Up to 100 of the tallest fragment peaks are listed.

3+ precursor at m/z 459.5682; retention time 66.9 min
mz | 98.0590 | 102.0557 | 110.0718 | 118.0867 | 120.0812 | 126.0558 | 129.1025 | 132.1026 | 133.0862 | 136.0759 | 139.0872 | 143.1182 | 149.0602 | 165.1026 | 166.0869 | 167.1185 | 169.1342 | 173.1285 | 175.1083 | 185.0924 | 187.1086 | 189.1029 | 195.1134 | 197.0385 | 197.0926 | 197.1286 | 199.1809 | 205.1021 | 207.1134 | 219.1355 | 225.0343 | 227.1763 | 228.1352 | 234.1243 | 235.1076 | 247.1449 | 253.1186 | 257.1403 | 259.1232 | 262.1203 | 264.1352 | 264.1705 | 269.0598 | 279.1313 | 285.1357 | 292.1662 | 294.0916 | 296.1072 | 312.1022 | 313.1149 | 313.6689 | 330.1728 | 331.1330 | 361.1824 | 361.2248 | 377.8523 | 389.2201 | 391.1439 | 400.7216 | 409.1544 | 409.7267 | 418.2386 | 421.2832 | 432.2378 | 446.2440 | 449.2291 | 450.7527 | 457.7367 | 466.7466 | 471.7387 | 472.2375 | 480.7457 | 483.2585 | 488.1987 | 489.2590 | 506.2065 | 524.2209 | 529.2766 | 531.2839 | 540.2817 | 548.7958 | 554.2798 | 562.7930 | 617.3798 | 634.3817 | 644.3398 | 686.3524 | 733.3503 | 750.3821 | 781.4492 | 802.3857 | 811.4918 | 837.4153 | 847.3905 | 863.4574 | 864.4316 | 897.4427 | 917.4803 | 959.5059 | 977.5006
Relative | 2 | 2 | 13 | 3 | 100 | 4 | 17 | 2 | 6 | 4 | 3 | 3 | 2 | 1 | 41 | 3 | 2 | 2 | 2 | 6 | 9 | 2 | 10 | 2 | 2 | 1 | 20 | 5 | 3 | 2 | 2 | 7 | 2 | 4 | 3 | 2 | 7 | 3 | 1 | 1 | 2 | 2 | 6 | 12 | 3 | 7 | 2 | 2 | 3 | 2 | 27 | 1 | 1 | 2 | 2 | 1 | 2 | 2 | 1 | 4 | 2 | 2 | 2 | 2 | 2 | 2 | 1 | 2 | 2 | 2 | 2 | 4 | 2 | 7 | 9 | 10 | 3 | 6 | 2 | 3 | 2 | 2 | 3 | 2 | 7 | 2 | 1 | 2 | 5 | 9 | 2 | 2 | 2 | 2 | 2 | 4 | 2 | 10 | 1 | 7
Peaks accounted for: imm. E = 102.0557, imm. F = 120.0812, imm. Y = 136.0759, y1 = 166.0869, y2-H2O = 235.1076, y2 = 253.1186, a2 = 264.1705, b2 = 292.1662, b7(2+) = 432.2378, b8-NH3(2+) = 480.7457, b8(2+) = 489.2590, b9-NH3(2+) = 554.2798, b9(2+) = 562.7930, b6-NH3 = 733.3503, b6 = 750.3821, b7 = 863.4574, b8-H2O = 959.5059, b8 = 977.5006
Candidate sequences:
1) KYKNSEINFSF | very strong, 99%
PTMs: none
Formula: C64H93N15O19
Calculated mass: 1375.6772 Da
Error: +4.0 ppm
Explained intensity: 39%
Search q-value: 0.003
Protein: Protein phosphatase Mn(2+)-dependent 1K (PPM1K, Q8N3J5)
Taxon: Homo sapiens
Measured neutral mass: 1375.683 Da

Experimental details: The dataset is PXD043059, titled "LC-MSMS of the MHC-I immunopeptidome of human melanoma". Sampled organism(s): Homo sapiens. Sample details: extract: MHC class I immunoprecipitated peptides. Peptides analyzed as is, no protease digest. Measured on orbitrap.